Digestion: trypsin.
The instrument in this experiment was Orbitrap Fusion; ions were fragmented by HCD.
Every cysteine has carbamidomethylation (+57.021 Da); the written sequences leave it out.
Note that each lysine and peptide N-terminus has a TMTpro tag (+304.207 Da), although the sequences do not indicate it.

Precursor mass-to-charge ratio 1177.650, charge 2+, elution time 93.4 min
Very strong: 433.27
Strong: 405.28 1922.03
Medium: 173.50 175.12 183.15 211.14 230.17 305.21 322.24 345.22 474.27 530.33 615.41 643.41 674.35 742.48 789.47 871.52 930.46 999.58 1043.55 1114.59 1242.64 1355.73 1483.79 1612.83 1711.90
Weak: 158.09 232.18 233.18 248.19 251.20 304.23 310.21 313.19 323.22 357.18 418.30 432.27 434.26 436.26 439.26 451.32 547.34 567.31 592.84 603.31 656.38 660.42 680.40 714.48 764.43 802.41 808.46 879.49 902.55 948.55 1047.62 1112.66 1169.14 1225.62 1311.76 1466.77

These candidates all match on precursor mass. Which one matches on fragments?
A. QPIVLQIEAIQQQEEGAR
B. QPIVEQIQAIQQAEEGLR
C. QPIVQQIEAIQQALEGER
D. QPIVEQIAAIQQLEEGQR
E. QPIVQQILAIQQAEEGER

QPIVEQIQAIQQAEEGLR, choice B. Matched b and y ion counts: 8 for A, 23 for B, 15 for C, 14 for D and 8 for E.

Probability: 99%
Matched peaks:
ion	m/z
y1-NH3	158.09
y1	175.12
PI-CO internal	183.15
PI internal	211.14
tag ion	305.21
PIV internal	310.21
IQA internal	313.19
y3	345.22
VEQ internal	357.18
a1	405.28
b1	433.27
PIVE internal	439.26
y4	474.27
b2	530.33
PIVEQ internal	567.31
y5	603.31
a3	615.41
b3	643.41
y6	674.35
PIVEQI internal	680.40
a4	714.48
b4	742.48
y7	802.41
b5	871.52
y8	930.46
b6	999.58
y9	1043.55
b7	1112.66
y10	1114.59
precursor-NH3 2+	1169.14
y11-NH3	1225.62
y11	1242.64
b9	1311.76
y12	1355.73
y13-NH3	1466.77
y13	1483.79
y14	1612.83
y15	1711.90
y17	1922.03